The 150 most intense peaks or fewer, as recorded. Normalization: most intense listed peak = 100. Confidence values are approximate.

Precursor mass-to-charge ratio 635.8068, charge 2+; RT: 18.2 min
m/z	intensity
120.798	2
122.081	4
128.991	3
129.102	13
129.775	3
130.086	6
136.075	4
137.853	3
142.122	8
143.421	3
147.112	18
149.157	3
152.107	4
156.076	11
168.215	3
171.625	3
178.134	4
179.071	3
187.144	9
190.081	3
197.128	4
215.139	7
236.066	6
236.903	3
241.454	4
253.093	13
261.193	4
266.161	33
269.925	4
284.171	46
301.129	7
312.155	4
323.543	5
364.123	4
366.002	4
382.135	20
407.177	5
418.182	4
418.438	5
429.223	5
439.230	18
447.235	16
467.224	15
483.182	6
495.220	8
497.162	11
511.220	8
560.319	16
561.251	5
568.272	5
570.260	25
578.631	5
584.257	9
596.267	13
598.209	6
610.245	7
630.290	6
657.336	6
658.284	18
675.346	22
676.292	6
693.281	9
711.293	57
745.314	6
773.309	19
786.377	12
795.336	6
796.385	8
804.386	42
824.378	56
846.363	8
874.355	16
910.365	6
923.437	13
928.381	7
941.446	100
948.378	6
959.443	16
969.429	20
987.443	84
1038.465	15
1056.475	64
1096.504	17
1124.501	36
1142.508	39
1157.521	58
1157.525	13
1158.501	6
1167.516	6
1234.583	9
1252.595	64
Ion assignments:
941.446,y7
987.443,b8
1056.475,y8
1157.521,y9
711.293,b6
824.378,b7
284.171,y2
804.386,y6
1124.501,b9
266.161,y2-H2O
570.260,y9-H2O(2+)
675.346,y5
969.429,b8-H2O
382.135,int(DHE)
147.112,y1
439.230,a4
1096.504,a9
447.235,y3
959.443,a8
560.319,y4
467.224,b4
1038.465,y8-H2O
253.093,int(DH)
129.102,y1-H2O
596.267,b5
923.437,y7-H2O
786.377,y6-H2O
497.162,int(DHED)
693.281,b6-H2O
187.144,a2
495.220,int(HEDL)
796.385,a7
301.129,int(YH)
215.139,b2
657.336,y5-H2O
130.086,y1-NH3
483.182,int(TDHE)
568.272,a5
429.223,y3-H2O
136.075,immonium Y
312.155,b3-H2O
364.123,int(DHE-H2O)
197.128,b2-H2O
First choice: LTDHEDLYHK [confident]
PTMs: none; Elemental formula: C56H83N15O19; Calculated monoisotopic mass: 1269.5990 Da; Precursor mass error: +0.1 ppm; Intensity explained: 71%; Bond coverage: 9 of 9; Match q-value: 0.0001; Taxon: Staphylococcus aureus

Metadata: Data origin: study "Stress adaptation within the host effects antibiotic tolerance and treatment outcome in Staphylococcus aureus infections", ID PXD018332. This one is from Staphylococcus aureus. Digestion protease: trypsin. Analysis was carried out on Q Exactive.